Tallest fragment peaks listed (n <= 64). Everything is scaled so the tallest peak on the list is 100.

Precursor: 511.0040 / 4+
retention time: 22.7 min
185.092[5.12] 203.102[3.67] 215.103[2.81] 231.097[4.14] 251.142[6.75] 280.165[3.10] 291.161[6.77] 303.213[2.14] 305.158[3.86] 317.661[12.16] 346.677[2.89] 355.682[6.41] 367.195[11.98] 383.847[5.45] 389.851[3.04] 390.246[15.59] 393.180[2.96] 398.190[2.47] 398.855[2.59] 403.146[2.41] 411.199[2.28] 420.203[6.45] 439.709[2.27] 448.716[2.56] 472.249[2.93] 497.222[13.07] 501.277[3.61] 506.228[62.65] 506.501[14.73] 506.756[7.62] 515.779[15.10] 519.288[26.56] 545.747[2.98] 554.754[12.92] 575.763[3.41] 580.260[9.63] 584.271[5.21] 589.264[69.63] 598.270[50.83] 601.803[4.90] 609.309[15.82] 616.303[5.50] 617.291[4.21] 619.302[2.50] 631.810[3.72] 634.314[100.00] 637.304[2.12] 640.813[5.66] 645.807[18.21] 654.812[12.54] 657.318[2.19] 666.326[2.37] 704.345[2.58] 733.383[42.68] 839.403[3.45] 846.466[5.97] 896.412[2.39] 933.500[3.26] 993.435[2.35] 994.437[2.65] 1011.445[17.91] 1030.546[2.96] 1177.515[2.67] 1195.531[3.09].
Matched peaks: {"PS internal": 185.092, "TE-CO internal": 203.102, "VD internal": 215.103, "TE internal": 231.097, "y4-H2O^2": 251.142, "y2": 303.213, "b5^2": 305.158, "y5^2": 317.661, "b6-H2O^2": 346.677, "b6^2": 355.682, "y6^2": 367.195, "y3": 390.246, "TEGD internal": 403.146, "b7-H2O^2": 411.199, "b7^2": 420.203, "b8-H2O^2": 439.709, "b8^2": 448.716, "b4": 472.249, "b9-H2O^2": 497.222, "y4-H2O": 501.277, "b9^2": 506.228, "p-H2O^4": 506.501, "p-H2O^4 iso1": 506.756, "y9^2": 515.779, "y4": 519.288, "b10-H2O^2": 545.747, "b10^2": 554.754, "b11-H2O^2": 589.264, "b11^2": 598.270, "y11^2": 601.803, "b5": 609.309, "y5-H2O": 616.303, "y5-NH3": 617.291, "y5": 634.314, "b12-H2O^2": 645.807, "b12^2": 654.812, "y12-H2O^2": 657.318, "y12^2": 666.326, "b13^2": 704.345, "y6": 733.383, "b7": 839.403, "y7": 846.466, "b8": 896.412, "y8": 933.500, "b9-H2O": 993.435, "b9-H2O iso1": 994.437, "b9": 1011.445, "y9": 1030.546, "b11-H2O": 1177.515, "b11": 1195.531}
Candidates, best first:
* SVREHTEGDPSLVDESKR (99%)
PTMs: none
Calculated monoisotopic mass: 2039.9872 Da
Precursor error: -0.2 ppm
Share of listed intensity explained: 92%
Cleavages seen: 13 of 17
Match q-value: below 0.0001
Source protein: Putative heat shock protein (CTHT_0042100, G0SAF6)
Species: Chaetomium thermophilum

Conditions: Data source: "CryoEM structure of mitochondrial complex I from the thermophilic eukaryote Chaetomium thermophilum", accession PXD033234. The sample was sourced from Thermochaetoides thermophila. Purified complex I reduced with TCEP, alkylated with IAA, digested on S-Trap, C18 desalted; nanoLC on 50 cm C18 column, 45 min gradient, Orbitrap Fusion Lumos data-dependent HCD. The sample: material: purified mitochondrial complex I. Proteins were proteolysed with trypsin. Acquisition details: instrument Orbitrap Fusion Lumos, fragmentation HCD.